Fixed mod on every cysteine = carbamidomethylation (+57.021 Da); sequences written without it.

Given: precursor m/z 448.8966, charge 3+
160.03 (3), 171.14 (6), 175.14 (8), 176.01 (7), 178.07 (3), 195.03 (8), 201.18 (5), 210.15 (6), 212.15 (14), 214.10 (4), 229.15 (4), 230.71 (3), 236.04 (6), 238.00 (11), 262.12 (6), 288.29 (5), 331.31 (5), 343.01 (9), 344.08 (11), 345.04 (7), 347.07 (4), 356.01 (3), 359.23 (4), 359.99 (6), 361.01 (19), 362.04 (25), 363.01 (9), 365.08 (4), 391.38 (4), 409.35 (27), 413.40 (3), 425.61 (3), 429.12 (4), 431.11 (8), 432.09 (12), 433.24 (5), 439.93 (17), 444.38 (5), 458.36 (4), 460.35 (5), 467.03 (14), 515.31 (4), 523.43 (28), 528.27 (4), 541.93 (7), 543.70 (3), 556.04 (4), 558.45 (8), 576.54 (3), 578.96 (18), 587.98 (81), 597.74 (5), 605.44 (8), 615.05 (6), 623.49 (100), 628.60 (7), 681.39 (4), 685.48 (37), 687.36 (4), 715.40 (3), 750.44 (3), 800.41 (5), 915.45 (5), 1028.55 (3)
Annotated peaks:
b2+	171.14
y1+	175.14
y2+	331.31
y6++	409.35
b4+	413.40
y3+	460.35
y7++	467.03
y8++	523.43
b5+	528.27
y9-H2O++	578.96
y9++	587.98
y10++	623.49
Sequence: VAELDLEDERR (99%)
Modified residues: none | Explained intensity: 45% | Precursor neutral mass: 1343.668 Da

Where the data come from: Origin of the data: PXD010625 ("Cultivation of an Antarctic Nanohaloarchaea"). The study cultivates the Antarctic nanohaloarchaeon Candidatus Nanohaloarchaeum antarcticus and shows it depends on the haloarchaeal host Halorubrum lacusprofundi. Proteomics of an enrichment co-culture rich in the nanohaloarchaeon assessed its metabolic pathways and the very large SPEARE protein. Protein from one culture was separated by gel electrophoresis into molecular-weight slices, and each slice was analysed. Sample details: run type: fraction series; organism: Candidatus Nanohaloarchaeum antarcticus with Halorubrum lacusprofundi (enrichment co-culture); material: cells (whole cell protein extract); extract: SDS-PAGE gel slice, in-gel trypsin digest; fraction: gel slice 175-315 kDa. The protease here was trypsin. Spectra were acquired on Orbitrap Fusion Lumos. Fragment m/z values are accurate only to about 0.5.